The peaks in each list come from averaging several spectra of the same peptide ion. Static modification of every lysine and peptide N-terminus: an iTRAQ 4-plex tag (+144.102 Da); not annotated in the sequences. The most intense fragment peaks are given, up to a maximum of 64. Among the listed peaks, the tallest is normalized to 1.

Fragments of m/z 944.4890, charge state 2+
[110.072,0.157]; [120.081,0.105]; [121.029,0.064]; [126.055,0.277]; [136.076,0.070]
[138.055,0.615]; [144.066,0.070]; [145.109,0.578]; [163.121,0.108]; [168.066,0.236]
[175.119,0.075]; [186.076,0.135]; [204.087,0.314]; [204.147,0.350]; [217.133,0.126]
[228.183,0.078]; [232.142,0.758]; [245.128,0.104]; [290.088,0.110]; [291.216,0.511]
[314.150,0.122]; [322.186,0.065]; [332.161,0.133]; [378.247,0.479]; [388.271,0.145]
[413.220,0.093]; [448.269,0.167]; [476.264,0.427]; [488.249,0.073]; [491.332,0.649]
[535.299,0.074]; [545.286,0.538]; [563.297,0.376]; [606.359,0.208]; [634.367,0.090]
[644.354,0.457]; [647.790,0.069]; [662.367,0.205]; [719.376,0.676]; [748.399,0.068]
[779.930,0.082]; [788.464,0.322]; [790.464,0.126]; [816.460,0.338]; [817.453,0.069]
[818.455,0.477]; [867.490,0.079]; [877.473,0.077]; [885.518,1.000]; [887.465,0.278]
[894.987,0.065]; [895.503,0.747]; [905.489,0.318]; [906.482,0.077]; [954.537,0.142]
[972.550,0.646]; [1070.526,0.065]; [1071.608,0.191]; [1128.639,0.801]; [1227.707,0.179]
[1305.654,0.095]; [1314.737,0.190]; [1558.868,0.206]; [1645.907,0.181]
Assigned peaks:
mz,ion
291.216,y1
378.247,y2
491.332,y3
606.359,y4
1070.526,y8
232.142,b1
476.264,b3
563.297,b4
662.367,b5
818.455,b7
905.489,b8
788.464,y6-H3PO4
885.518,y7-H3PO4
972.550,y8-H3PO4
1128.639,y10-H3PO4
1227.707,y11-H3PO4
1314.737,y12-H3PO4
1558.868,y14-H3PO4
779.930,y14-H3PO4²⁺
545.286,b4-H2O
644.354,b5-H2O
204.147,a1
448.269,a3
535.299,a4
634.367,a5
790.464,a7
895.503,p-H3PO4²⁺
217.133,internal-PF-CO
245.128,internal-PF
314.150,internal-PFS-H2O
332.161,internal-PFS
488.249,internal-PFSVG
120.081,imm. F
145.109,tag ion
906.482,b8 isotope
Possible sequences:
1) SPFSVGVSPS[Phospho]LDLSK | very high
Chemical formula: C76[13C]6H135N18[15N]2O28P | Bonds covered: 10 of 14 | Protein's organism: Mus musculus | Residues whose order the peaks leave open: P2-F3, G6-V7, P9-L11

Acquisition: This sample is of Mus musculus origin. The technique used to fragment the peptides was HCD.